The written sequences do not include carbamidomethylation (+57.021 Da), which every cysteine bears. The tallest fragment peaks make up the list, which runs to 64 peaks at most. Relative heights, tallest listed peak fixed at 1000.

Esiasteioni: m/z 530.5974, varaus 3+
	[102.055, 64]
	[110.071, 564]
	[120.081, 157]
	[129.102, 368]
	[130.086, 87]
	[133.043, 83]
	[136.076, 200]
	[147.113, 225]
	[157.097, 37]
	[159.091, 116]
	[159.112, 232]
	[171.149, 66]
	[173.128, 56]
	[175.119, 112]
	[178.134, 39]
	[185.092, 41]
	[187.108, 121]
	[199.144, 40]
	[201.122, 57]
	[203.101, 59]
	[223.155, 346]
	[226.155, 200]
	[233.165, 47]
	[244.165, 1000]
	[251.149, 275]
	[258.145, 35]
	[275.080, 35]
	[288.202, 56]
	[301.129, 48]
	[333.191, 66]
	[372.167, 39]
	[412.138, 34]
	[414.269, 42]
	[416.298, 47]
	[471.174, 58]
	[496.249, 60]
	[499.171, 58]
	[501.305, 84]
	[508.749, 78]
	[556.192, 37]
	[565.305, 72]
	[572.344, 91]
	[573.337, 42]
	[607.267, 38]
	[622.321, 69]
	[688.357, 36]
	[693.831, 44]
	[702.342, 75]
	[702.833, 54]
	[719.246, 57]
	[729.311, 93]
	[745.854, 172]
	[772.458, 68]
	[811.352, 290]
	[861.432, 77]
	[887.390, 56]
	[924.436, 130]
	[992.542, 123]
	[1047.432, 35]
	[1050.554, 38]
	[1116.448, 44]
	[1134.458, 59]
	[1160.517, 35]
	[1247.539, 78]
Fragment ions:
147.113	y1 +K
244.165	y2 +P
414.269	y4 +GL
501.305	y5 +S
572.344	y6 +A
772.458	y8 +SL
992.542	y10 +GY
565.305	y11 2+ +H
622.321	y13 2+ +GG
702.342	y14 2+ +C
745.854	y15 2+ +S
187.108	b2 +VS
129.102	y1-H2O
130.086	y1-NH3
226.155	y2-H2O
693.831	y14-NH3 2+
159.112	a2
173.128	internal SL-CO
201.122	internal SL
258.145	internal SGL
275.080	internal CGG
412.138	internal CGGH
110.071	H immonium
133.043	C(cam) immonium
136.076	Y immonium
Top candidate: VSCGGHGYSLASGLPK (99%)
Theoretical neutral mass: 1588.7668 Da; Precursor mass error: +2.3 ppm; Explained intensity: 57%; Precursor neutral mass: 1588.770 Da; Residues whose order the peaks leave open: G7-Y8, S9-L10, G13-L14

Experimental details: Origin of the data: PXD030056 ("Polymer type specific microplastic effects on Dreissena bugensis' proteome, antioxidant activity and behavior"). The sample material stems from Dreissena rostriformis bugensis. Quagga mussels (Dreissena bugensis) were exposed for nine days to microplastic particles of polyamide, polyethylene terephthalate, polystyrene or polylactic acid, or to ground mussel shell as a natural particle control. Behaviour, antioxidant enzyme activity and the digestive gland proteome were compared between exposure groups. Sample details: material: digestive gland. Enzyme: trypsin. Instrument of acquisition: Q Exactive HF-X.